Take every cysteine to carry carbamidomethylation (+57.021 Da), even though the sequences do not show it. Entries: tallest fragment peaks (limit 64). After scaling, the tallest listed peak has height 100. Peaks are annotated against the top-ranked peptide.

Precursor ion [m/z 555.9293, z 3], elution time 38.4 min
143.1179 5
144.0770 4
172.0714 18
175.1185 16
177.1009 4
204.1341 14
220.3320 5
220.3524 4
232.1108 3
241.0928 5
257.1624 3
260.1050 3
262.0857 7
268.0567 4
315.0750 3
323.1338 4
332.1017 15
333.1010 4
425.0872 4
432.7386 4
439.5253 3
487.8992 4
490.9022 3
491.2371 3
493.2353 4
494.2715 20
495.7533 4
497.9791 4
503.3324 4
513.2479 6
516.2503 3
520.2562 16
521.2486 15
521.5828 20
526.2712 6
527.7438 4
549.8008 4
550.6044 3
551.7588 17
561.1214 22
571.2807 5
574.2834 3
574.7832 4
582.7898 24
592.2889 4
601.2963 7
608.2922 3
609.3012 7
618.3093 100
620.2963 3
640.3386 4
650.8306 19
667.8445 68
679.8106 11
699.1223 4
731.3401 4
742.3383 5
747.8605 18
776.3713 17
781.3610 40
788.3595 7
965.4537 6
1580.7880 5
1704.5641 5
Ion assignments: 175.1185 -> y1 +R, 494.2715 -> y4 +GYV, 609.3012 -> y5 +N(deam), 432.7386 -> y7++ +VR, 582.7898 -> y10++ +NGE, 618.3093 -> y11++ +A, 667.8445 -> y12++ +V, 747.8605 -> y13++ +C, 776.3713 -> y14++ +G, 172.0714 -> b2 +NG, 332.1017 -> b3 +C, 257.1624 -> y2-NH3, 574.2834 -> y10-NH3++, 315.0750 -> b3-NH3, 144.0770 -> a2, 232.1108 -> internal-CV-CO, 260.1050 -> internal-CV, 574.7832 -> y10-NH3++ M+1
Top hit: NGCVANGEVRN(deam)GYVR
Reliability: 99%
Alternative assignments: -
Modified residues: deamidation on N11
Calculated mass: 1664.7689 Da
Precursor mass error: -1.7 ppm
Cleavages seen: 9 of 14
Measured neutral mass: 1664.766 Da
Residues the ladder does not order: N6-E8, V9-R10, G12-V14

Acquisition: The sample originates from Homo sapiens. Recorded for this sample: strain: NB4; material: cells; medium: RPMI-1640; method: label-free nanoLC-MS/MS, Q Exactive, Top10 HCD. The experiment used HCD for fragmentation.